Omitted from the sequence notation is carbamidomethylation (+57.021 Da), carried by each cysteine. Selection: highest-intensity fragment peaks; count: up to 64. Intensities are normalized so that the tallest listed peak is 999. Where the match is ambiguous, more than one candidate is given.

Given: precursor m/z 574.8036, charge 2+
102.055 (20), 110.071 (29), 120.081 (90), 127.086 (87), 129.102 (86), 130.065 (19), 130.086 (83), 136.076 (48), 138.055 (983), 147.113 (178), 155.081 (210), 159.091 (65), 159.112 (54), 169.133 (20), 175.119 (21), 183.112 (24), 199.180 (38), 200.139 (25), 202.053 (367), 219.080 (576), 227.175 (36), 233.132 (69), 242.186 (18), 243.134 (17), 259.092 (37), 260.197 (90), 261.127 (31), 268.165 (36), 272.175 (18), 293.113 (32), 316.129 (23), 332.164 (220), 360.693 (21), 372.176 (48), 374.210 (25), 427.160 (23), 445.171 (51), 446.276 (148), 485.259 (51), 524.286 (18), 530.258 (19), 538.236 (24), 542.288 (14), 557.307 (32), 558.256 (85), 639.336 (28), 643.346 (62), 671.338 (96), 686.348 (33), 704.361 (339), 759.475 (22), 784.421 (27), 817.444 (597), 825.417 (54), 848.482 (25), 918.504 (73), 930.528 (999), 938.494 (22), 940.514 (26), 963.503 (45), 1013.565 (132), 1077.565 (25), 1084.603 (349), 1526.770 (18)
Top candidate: AM[Oxidation]LLEEWLK [0.99]
Explained intensity: 63%
Backbone bonds with an ion: 7 of 8
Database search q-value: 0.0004
Neutral mass: 1147.593 Da
Residues the ladder does not order: none
Explained peaks:
* 930.528 = y7
* 817.444 = y6
* 219.080 = b2
* 704.361 = y5
* 332.164 = b3
* 155.081 = b2-CH4SO
* 147.113 = y1
* 446.276 = y3
* 1013.565 = y8-CH4SO
* 260.197 = y2
* 129.102 = y1-H2O
* 558.256 = int. LEEW
* 130.086 = y1-NH3
* 233.132 = int. M[Oxidation]L-CO
* 159.091 = Imm-W
* 825.417 = b7-CH4SO
* 445.171 = int. EEW
* 485.259 = int. LLEE
* 372.176 = int. LEE
* 199.180 = int. LL-CO
* 259.092 = int. EE
* 268.165 = b3-CH4SO
* 227.175 = int. LL
* 686.348 = y5-H2O
* 557.307 = y4-H2O
* 261.127 = int. M[Oxidation]L
* 639.336 = b6-CH4SO
* 1077.565 = y8
* 374.210 = int. M[Oxidation]LL
* 316.129 = int. EW
* 427.160 = int. EEW-H2O
* 938.494 = b8-CH4SO
* 102.055 = Imm-E
* 242.186 = y2-H2O
* 243.134 = int. LE

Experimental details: Organism: Nicotiana benthamiana. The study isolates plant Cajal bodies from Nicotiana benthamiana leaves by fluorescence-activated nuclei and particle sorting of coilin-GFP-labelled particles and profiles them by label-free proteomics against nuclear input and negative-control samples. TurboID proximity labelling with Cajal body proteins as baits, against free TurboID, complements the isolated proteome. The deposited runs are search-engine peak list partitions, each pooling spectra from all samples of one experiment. Conditions of this sample: material: leaf nuclear fractions and isolated Cajal bodies; extract: fluorescence-activated sorted nuclei and particles, crosslink reversed; method: label-free, Orbitrap Exploris 480, top20 HCD; pooled peak list. Proteins were proteolysed with trypsin. Note that fragments of known charge are reported as if singly charged.